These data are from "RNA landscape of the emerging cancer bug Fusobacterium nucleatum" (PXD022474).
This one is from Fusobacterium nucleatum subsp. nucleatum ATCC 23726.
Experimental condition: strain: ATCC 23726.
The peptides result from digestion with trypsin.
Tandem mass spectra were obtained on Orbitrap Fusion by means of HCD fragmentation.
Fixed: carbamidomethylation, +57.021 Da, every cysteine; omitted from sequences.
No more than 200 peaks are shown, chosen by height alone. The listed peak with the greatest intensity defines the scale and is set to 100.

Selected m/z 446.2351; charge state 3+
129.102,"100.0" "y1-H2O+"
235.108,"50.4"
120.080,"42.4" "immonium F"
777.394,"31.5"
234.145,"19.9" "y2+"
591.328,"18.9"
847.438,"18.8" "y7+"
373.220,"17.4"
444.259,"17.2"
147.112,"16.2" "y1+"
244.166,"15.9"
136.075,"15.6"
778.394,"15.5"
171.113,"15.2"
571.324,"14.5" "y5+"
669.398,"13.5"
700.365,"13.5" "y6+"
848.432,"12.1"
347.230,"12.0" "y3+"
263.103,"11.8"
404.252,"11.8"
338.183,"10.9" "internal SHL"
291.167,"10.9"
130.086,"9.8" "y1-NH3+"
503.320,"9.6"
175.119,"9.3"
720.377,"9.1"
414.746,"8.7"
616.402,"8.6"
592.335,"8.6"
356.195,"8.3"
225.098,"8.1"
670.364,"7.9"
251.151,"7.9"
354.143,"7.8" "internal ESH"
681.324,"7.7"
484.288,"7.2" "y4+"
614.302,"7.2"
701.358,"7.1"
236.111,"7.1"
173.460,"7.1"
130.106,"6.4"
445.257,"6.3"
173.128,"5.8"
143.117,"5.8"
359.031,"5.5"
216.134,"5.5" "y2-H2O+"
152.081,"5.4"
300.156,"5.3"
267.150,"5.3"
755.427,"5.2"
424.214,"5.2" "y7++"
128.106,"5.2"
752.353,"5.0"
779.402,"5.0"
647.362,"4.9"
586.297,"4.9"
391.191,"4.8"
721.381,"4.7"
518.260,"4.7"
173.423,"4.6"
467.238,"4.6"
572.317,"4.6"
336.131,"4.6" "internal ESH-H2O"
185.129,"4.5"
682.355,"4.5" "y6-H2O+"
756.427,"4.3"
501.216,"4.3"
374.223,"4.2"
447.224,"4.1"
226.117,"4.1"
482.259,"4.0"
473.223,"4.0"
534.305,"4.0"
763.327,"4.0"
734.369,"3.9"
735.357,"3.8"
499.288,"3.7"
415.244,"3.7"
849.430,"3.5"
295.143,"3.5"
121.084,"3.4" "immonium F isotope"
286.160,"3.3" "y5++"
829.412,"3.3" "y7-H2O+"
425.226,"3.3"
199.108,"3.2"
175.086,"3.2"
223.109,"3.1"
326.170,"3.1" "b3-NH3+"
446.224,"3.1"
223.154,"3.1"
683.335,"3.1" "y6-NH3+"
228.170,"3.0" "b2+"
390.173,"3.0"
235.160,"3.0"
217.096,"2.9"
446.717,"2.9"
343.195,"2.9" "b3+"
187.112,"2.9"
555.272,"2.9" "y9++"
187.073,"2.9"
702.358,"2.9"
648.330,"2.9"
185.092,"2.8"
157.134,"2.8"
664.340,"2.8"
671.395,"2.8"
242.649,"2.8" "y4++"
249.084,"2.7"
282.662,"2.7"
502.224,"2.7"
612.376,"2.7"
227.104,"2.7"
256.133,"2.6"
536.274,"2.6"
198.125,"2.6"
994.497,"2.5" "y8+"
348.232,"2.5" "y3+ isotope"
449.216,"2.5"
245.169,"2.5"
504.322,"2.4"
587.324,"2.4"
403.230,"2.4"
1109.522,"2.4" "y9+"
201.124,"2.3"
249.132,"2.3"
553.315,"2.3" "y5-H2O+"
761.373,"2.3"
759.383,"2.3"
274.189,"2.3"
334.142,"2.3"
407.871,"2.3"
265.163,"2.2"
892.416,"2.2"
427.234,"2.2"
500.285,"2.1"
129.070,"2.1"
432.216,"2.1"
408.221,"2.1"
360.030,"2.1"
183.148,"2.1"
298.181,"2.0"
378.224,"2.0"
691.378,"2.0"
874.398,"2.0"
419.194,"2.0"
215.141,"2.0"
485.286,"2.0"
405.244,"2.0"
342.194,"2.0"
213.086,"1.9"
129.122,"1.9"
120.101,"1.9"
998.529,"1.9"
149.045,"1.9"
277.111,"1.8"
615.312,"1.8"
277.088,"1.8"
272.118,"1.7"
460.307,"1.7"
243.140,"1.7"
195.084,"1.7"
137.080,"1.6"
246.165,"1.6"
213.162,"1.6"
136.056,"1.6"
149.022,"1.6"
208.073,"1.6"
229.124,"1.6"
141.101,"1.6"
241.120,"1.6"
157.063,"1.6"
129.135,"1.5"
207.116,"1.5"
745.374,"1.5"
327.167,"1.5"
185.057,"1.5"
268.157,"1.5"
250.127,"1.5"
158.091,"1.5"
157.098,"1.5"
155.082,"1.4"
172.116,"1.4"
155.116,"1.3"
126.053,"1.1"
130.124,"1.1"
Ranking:
* VKDFFESHLSK - very strong, 99%
Modifications: none | Molecular formula: C62H93N15O18 | Share of listed intensity explained: 31% | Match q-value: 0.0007 | Source protein: Aspartate--ammonia ligase (asnA, P58824) | Location: 19-29 | Species: Fusobacterium nucleatum | Precursor neutral mass: 1335.683 Da